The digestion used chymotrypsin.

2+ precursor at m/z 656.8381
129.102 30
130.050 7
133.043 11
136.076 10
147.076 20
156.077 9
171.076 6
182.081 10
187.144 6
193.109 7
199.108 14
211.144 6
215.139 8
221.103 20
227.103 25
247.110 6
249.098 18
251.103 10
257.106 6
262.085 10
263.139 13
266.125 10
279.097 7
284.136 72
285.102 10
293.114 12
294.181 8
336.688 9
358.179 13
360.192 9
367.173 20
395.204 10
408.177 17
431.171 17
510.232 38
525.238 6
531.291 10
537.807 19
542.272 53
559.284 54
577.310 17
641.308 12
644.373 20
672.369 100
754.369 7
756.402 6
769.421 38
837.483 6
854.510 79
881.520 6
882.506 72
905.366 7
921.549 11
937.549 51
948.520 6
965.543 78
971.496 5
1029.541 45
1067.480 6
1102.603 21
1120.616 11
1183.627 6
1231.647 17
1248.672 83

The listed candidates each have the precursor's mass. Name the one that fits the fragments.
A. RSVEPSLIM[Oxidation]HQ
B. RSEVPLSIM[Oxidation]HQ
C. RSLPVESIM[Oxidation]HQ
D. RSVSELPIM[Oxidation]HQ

Candidate D.

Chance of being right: 0.99
Fragment matches: 130.050 -> y1-NH3+, 147.076 -> y1+, 266.125 -> y2-H2O+, 284.136 -> y2+, 336.688 -> b6++, 358.179 -> int(PIM[Oxidation]), 367.173 -> y3-CH4SO+, 431.171 -> y3+, 531.291 -> a5+, 559.284 -> b5+, 577.310 -> y5-CH4SO+, 641.308 -> y5+, 644.373 -> a6+, 672.369 -> b6+, 769.421 -> b7+, 854.510 -> a8+, 882.506 -> b8+, 965.543 -> b9-CH4SO+, 1029.541 -> b9+, 1102.603 -> b10-CH4SO+